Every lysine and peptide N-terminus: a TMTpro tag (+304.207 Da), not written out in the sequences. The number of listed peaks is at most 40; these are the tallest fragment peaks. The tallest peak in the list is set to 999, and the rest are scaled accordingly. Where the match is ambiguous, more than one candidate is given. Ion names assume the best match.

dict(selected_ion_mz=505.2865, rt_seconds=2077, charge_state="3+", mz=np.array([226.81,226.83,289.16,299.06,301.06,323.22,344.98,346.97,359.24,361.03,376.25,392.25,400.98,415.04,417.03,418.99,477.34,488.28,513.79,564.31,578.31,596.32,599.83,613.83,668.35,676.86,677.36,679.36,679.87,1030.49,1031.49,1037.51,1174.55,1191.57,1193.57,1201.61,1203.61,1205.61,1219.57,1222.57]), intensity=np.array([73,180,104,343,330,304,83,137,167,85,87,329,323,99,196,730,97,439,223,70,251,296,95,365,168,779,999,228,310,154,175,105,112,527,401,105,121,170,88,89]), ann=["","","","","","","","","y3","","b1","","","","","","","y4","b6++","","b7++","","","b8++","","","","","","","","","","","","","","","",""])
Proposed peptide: AEHLRDEAIR
ID confidence: fairly confident
Not ruled out: none found
Modifications: only the fixed ones | Theoretical neutral mass: 1512.8333 Da | Precursor error: +2.9 ppm | Intensity explained: 15% | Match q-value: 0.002 | Source protein: DOPA-dioxygenase-related protein (dopA, Q6MPW8) | Protein's organism: Bdellovibrio bacteriovorus | Neutral mass: 1512.838 Da | Stretches of unproven order: E2-D6, I9-R10

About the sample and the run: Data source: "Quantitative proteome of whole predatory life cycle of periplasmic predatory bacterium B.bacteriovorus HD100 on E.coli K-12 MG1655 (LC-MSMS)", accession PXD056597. Sample source (organism): Bdellovibrio bacteriovorus HD100. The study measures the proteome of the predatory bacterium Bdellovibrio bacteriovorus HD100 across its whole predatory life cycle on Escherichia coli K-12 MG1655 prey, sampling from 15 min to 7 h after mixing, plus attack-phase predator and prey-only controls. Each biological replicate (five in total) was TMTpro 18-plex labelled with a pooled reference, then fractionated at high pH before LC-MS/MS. Protease for the digest: trypsin. The peptides were measured on Orbitrap Fusion Lumos.